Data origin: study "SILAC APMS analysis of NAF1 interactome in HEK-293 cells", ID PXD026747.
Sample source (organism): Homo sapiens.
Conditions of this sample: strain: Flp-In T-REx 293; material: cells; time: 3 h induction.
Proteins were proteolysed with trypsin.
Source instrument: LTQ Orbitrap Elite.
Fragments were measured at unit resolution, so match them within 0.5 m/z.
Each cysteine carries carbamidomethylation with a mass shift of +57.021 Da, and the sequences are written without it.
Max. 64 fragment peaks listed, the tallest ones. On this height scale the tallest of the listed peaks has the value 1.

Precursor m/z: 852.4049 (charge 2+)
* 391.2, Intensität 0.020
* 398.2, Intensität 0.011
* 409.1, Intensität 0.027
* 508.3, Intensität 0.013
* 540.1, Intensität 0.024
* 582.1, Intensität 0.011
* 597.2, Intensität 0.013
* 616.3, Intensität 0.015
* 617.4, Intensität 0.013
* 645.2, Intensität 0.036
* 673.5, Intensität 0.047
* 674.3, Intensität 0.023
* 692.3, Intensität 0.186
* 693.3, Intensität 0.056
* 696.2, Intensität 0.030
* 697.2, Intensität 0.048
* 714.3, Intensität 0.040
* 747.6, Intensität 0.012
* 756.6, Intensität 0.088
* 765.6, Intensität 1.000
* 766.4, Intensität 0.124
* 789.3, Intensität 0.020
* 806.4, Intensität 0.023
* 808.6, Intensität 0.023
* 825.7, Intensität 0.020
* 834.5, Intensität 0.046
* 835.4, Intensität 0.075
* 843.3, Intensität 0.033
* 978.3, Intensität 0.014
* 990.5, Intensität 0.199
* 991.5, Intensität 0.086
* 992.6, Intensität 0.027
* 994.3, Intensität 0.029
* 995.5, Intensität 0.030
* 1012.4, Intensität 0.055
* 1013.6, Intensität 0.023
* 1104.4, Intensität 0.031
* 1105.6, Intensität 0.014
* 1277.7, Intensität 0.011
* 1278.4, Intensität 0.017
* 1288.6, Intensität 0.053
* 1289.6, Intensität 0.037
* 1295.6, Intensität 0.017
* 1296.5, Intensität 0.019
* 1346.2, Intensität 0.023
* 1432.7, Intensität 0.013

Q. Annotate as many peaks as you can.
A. 409.1 y3, 508.3 y4, 692.3 y6, 806.4 y7, 990.5 y9, 1104.4 y10, 1288.6 y12, 673.5 y13^2, 765.6 y15^2, 714.3 b8, 1012.4 b11, 1295.6 b14, 391.2 y3-H2O, 756.6 y15-H2O^2, 696.2 b8-H2O, 697.2 b8-NH3, 994.3 b11-H2O, 693.3 y6 13C, 991.5 y9 13C, 1013.6 b11 13C, 1105.6 y10 13C, 1289.6 y12 13C

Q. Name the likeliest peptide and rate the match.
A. SSPSGPSNPSNPSVEEK(+4)
Assignment confidence: 99%

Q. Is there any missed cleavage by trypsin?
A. Zero missed sites.

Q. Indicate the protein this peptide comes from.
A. BRI3-binding protein (BRI3BP, Q8WY22), residues 207 to 223.

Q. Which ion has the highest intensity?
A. What appears at m/z 765.6 is y15^2, namely the last 15 residues (PSGPSNPSNPSVEEK), charge 2+.

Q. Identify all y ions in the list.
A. y3, y4, y6, y7, y9, y10, y12, y13 and y15.